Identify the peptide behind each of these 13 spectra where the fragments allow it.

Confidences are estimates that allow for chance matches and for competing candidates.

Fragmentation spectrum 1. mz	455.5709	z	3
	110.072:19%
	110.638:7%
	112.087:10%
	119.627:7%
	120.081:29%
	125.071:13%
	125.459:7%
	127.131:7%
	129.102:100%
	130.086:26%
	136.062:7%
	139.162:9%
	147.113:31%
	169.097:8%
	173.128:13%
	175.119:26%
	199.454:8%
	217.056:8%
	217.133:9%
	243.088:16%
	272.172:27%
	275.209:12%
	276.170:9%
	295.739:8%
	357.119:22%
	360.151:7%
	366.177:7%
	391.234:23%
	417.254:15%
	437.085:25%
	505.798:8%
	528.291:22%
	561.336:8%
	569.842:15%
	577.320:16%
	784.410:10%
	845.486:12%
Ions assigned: none made
Candidates: not identified

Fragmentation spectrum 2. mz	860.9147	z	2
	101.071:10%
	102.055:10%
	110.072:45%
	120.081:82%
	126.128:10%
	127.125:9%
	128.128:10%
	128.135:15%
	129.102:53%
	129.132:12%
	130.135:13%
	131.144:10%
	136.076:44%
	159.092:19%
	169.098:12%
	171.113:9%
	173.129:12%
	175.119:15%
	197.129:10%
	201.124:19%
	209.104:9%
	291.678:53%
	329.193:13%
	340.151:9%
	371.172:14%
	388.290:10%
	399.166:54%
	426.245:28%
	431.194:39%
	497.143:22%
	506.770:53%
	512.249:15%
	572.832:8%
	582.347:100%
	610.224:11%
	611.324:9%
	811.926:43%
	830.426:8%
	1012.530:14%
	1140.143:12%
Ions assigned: none made
Candidates: unidentified

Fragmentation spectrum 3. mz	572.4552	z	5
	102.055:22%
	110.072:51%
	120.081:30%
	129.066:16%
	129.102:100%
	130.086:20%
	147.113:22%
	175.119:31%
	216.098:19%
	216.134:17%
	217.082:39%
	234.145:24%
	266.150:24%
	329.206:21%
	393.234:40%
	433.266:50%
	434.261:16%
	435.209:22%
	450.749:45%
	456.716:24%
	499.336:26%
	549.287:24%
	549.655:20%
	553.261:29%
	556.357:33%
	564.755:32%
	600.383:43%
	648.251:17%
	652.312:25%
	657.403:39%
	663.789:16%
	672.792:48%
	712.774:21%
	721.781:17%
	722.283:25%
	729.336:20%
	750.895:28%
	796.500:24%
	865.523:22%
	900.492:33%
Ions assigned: none made
Candidates: not identified

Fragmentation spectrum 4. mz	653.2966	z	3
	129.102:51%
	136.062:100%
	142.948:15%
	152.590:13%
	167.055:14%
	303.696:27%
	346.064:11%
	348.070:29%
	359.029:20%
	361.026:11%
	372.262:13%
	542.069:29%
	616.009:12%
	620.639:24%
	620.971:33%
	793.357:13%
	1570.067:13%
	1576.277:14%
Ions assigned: none made
Candidates: not identified

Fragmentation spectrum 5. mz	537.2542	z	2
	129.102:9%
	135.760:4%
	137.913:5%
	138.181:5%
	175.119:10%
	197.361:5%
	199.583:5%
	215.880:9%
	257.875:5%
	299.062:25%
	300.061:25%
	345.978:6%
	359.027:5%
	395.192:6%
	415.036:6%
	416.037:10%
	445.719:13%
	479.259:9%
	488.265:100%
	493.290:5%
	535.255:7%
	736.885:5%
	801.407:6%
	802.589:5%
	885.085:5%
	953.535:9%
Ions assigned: none made
Candidates: no confident match

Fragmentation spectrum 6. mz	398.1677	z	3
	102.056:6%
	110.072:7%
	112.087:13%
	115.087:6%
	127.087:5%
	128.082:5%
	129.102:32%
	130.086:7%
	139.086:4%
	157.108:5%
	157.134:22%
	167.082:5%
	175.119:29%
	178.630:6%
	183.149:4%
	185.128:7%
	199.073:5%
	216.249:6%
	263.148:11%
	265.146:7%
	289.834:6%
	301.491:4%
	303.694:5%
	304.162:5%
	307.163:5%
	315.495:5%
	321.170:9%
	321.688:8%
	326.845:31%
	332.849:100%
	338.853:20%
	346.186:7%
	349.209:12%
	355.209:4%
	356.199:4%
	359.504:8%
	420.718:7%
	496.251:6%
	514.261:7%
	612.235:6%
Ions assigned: none made
Candidates: no confident match

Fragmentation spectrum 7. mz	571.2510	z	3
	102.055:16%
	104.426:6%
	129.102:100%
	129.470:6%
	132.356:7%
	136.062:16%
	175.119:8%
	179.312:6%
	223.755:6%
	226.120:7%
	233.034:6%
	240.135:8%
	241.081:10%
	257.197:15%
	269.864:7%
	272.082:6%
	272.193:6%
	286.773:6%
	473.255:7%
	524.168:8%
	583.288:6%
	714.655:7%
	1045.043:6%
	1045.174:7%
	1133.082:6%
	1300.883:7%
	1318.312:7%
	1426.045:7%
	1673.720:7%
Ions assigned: none made
Candidates: none found

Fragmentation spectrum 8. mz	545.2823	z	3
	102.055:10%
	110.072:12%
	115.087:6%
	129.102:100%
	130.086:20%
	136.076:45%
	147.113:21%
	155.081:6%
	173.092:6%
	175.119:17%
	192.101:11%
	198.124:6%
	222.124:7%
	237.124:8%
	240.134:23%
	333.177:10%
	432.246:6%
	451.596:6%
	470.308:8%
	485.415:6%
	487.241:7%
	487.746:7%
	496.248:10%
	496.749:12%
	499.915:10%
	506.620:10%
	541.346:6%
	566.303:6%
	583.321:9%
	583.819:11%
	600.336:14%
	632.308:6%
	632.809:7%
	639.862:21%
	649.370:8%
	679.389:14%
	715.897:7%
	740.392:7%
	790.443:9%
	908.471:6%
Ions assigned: y1 +K at 147.113; y3 +GE at 333.177; y4 +V at 432.246; y6 +PA at 600.336; y12^2 at 632.308; y1-H2O at 129.102; y1-NH3 at 130.086; y8-H3PO4 at 740.392; y13-H3PO4^2 at 639.862; b2-H2O at 240.134; a1 at 102.055; y12^2 M+1 at 632.809
Candidates:
1) EKLTRPAAS(ph)PAVGEK (0.98)
Calculated monoisotopic mass: 1632.8236 Da | Taxon: Homo sapiens

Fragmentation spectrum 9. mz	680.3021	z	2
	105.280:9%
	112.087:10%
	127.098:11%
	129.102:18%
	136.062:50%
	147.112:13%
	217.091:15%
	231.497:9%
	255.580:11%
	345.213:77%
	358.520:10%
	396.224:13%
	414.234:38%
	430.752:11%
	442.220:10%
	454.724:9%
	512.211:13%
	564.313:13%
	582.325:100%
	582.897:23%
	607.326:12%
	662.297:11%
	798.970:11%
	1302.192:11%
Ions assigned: none made
Candidates: unassigned

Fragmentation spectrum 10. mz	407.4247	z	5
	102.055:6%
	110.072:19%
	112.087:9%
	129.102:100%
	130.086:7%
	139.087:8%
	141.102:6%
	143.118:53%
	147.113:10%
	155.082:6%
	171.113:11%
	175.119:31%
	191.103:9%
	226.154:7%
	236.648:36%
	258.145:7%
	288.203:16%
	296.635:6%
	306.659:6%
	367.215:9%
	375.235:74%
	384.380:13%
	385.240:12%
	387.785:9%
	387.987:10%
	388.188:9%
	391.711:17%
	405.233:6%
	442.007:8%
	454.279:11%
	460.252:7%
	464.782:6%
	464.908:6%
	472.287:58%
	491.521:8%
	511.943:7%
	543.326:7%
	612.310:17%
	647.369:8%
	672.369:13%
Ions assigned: none made
Candidates: no peptide assigned

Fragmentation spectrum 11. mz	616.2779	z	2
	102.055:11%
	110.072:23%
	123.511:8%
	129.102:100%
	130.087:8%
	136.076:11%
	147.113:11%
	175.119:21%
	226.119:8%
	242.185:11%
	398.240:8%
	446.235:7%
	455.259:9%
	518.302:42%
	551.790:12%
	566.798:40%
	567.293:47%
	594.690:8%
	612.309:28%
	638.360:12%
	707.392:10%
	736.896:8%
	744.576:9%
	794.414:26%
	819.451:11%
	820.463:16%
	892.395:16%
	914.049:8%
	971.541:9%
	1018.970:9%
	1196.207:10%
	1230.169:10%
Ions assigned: none made
Candidates: unknown

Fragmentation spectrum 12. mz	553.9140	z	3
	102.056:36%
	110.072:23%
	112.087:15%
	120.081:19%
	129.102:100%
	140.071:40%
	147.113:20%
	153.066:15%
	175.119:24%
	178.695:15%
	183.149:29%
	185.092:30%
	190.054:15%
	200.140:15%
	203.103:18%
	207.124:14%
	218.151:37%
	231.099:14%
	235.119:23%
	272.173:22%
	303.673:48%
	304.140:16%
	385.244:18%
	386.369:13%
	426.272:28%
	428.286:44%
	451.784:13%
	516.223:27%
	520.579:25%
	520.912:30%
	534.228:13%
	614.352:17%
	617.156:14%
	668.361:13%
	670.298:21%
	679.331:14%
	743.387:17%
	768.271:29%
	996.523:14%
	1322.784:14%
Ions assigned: none made
Candidates: no peptide assigned

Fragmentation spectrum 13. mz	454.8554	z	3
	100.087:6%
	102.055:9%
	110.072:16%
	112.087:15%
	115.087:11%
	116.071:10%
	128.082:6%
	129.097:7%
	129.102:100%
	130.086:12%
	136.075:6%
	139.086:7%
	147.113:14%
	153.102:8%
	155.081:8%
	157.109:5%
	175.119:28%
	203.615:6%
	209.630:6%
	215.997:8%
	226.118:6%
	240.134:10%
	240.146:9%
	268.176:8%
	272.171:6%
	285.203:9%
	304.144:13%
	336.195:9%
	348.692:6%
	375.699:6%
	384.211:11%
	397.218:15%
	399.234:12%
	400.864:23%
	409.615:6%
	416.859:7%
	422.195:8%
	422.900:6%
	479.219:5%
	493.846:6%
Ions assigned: none made
Candidates: no confident match

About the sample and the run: The sample is from Homo sapiens. The spectra were recorded on Q Exactive HF.